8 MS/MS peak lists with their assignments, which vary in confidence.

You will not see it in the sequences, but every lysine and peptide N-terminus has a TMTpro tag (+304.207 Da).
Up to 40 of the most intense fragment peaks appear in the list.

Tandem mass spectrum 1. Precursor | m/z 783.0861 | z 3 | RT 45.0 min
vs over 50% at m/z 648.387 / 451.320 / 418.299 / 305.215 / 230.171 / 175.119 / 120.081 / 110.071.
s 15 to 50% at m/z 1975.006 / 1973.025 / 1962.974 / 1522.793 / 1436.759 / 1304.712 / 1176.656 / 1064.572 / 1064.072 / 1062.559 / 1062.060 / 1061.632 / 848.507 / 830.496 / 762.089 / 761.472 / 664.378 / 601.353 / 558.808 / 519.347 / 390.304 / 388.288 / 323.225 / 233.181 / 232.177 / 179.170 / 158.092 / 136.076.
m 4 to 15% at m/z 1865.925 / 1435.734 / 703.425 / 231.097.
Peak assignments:
- y1-NH3, 158.092
- y1, 175.119
- cleaved tag, 305.215
- a1, 390.304
- b1, 418.299
- b2, 519.347
- b3, 648.387
- b4, 761.472
- b5-H2O, 830.496
- b5, 848.507
- y10-CH4SO, 1522.793
Best hit: LTELSM[Oxidation]QDEELMKR
Estimated probability: 60%
Alternatives: LTELSMQDEELM[Oxidation]KR [25%]
These differ only in where the modification sits.

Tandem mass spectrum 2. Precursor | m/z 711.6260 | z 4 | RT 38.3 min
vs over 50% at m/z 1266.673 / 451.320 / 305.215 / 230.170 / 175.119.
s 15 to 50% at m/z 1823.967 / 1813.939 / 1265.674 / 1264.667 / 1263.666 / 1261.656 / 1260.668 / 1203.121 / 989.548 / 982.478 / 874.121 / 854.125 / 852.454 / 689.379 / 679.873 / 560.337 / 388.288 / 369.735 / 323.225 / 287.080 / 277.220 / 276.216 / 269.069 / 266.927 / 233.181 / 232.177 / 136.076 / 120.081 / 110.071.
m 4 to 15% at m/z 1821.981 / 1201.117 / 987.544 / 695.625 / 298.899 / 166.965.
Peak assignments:
- cleaved tag, 305.215
- y3^2, 369.735
- y1, 451.320
- b3-CH4SO, 560.337
- b4-CH4SO, 689.379
- p-CH4SO^4, 695.625
Best hit: M[Oxidation]TAEEM[Oxidation]ASDELKEMRK
Estimated probability: 35%
Alternatives: M[Oxidation]TAEEMASDELKEM[Oxidation]RK [15%]; MTAEEM[Oxidation]ASDELKEM[Oxidation]RK [10%]
These differ only in where the modification sits.

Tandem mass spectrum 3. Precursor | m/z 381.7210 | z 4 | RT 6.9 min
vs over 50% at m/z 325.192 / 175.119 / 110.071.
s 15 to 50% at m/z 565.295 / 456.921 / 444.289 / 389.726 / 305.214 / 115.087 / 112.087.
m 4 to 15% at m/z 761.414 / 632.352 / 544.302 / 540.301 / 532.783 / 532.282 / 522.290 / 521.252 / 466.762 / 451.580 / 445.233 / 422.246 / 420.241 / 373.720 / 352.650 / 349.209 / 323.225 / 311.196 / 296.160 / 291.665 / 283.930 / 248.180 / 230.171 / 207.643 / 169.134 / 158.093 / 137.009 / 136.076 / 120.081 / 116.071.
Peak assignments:
- H immonium, 110.071
- R-NH3 immonium, 112.087
- y1-NH3, 158.093
- y1, 175.119
- y5^2, 291.665
- cleaved tag, 305.214
- b3^2, 325.192
- b4^2, 373.720
- y7^2, 389.726
- b5^2, 422.246
- y9^2, 466.762
- y10^2, 532.282
- y10^2 M+1, 532.783
- y5-NH3, 565.295
- b3-NH3, 632.352
- y7-NH3, 761.414
Best hit: RMGPPVGGHRR
Estimated probability: 99%

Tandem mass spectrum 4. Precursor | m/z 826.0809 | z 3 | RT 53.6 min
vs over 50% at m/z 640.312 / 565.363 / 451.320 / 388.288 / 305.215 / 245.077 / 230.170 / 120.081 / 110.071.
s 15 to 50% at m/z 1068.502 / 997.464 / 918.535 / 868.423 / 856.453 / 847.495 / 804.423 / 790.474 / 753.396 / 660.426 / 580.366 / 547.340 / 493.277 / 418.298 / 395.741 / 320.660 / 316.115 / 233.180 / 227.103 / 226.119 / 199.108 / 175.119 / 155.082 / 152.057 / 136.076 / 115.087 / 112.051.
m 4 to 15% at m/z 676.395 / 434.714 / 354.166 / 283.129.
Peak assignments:
- F immonium, 120.081
- internal GP, 155.082
- internal PQ, 226.119
- internal DE, 245.077
- cleaved tag, 305.215
- internal DEA, 316.115
- y4^2, 395.741
- y1, 451.320
- b2, 493.277
- y2, 565.363
- b3, 640.312
- y3-NH3, 676.395
- b4, 753.396
- y4, 790.474
- b5-CH4SO, 804.423
- y5, 847.495
- b5, 868.423
- y6, 918.535
- b6, 997.464
- b7, 1068.502
Best hit: GMM[Oxidation]IDEADEFVAGPQNK
Estimated probability: 95%

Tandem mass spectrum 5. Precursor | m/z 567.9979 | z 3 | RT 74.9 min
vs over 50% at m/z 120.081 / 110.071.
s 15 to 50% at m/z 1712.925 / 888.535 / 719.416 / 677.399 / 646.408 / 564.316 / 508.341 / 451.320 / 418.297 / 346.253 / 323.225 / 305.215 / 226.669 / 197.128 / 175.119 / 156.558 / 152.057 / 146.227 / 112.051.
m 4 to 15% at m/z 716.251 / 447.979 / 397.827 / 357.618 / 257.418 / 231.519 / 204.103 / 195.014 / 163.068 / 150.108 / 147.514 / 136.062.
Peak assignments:
- H immonium, 110.071
- F immonium, 120.081
- y1, 175.119
- cleaved tag, 305.215
- b1, 418.297
- y4, 564.316
- b3, 646.408
- y5, 677.399
- b5, 888.535
Best hit: LIDLEHLLFER
Estimated probability: 99%

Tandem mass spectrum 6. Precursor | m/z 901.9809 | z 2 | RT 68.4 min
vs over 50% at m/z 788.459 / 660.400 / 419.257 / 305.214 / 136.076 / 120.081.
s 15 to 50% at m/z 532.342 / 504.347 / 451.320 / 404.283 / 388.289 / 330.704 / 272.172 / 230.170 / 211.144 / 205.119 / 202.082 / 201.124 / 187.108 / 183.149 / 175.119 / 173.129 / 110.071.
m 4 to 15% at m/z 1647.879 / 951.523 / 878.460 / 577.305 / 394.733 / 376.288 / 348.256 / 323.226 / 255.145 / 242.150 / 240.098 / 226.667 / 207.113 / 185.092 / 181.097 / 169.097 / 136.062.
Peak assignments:
- F immonium, 120.081
- Y immonium, 136.076
- internal SL-CO, 173.129
- y2-H2O, 187.108
- internal SL, 201.124
- internal NS, 202.082
- y2, 205.119
- internal IQ, 242.150
- cleaved tag, 305.214
- b1, 419.257
- a2, 504.347
- b2, 532.342
- b3, 660.400
- b4, 788.459
- b5, 951.523
Best hit: NIQQYNSFVSLSV
Estimated probability: 99%

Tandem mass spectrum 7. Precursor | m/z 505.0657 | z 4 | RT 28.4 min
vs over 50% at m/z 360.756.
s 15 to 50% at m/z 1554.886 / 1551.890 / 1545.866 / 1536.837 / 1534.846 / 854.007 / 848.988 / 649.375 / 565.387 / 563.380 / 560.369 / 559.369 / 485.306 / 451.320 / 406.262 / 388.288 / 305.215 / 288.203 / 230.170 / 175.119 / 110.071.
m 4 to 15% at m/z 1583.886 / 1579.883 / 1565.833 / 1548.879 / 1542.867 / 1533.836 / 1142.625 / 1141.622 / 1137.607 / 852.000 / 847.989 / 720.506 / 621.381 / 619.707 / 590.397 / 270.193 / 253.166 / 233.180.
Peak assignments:
- cleaved tag, 305.215
- y3^2, 360.756
- b1, 406.262
- y1, 451.320
- b3^2, 485.306
- y2-NH3, 590.397
- b6^2, 649.375
- y3, 720.506
Best hit: TMKVNDLRK
Estimated probability: 99%

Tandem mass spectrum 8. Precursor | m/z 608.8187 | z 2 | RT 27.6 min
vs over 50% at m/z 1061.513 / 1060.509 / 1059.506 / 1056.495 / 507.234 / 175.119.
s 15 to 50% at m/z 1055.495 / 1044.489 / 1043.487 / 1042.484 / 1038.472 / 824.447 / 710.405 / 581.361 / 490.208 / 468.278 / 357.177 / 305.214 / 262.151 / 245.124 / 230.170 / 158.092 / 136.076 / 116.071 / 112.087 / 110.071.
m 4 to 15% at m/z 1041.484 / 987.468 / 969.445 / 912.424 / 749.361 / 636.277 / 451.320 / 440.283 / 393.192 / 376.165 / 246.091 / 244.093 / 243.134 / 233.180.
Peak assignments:
- R-NH3 immonium, 112.087
- Y immonium, 136.076
- y1-NH3, 158.092
- y1, 175.119
- internal IE, 243.134
- internal EN, 244.093
- y2-NH3, 245.124
- internal NM, 246.091
- y2, 262.151
- cleaved tag, 305.214
- internal IEN, 357.177
- y3-NH3, 376.165
- y3, 393.192
- a1, 440.283
- b1, 468.278
- y4-NH3, 490.208
- y4, 507.234
- b2, 581.361
- y5, 636.277
- b3, 710.405
- y6, 749.361
- b4, 824.447
Best hit: YIENMSR
Estimated probability: 99%

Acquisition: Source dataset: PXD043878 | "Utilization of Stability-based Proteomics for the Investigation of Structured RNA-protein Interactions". The origin of the sample is Homo sapiens. Experimental condition: strain: LNCaP; material: nuclear lysate. Protease used: trypsin. Instrument: Orbitrap Exploris 480 (fragmentation by HCD).